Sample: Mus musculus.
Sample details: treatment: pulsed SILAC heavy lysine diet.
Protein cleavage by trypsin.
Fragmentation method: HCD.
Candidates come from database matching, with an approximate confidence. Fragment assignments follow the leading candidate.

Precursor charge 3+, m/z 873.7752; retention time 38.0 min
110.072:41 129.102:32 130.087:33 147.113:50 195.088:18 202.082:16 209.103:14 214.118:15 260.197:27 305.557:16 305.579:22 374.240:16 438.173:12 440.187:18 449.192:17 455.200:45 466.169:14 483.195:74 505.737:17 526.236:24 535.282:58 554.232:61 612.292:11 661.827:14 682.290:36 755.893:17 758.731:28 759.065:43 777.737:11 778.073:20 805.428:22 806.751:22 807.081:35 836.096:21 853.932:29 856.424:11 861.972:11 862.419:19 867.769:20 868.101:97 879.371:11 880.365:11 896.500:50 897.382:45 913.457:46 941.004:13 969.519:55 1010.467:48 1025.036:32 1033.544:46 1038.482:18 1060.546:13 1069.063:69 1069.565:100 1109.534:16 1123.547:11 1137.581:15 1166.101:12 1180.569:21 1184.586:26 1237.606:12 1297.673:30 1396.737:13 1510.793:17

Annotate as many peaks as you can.
147.113 y1 | 260.197 y2 | 374.240 y3 | 913.457 y8 | 1069.565 y9 | 535.282 y9 2+ | 1184.586 y10 | 1297.673 y11 | 1396.737 y12 | 1510.793 y13 | 755.893 y13 2+ | 805.428 y14 2+ | 861.972 y15 2+ | 941.004 y17 2+ | 969.519 y18 2+ | 1033.544 y19 2+ | 1069.063 y20 2+ | 1166.101 y22 2+ | 777.737 y22 3+ | 806.751 y23 3+ | 202.082 b2 | 483.195 b5 | 554.232 b6 | 682.290 b7 | 897.382 b10 | 449.192 b10 2+ | 1010.467 b11 | 505.737 b11 2+ | 1109.534 b12 | 612.292 b13 2+ | 661.827 b14 2+ | 853.932 b17 2+ | 1123.547 b22 2+ | 1180.569 b23 2+ | 129.102 y1-H2O | 130.087 y1-NH3 | 1025.036 y19-NH3 2+ | 1060.546 y20-NH3 2+ | 466.169 b5-NH3 | 879.371 b10-H2O | 440.187 b10-H2O 2+ | 455.200 a5 | 526.236 a6 | 867.769 p-H2O 3+ | 868.101 p-NH3 3+ | 195.088 internal GH | 209.103 internal HA | 214.118 internal VN | 110.072 H immonium | 778.073 y22 3+ isotope | 807.081 y23 3+ isotope

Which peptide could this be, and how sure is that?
{"NSSGHAQGSAIVNVLDRPGPC(+57.02)QNLK": "almost certain"}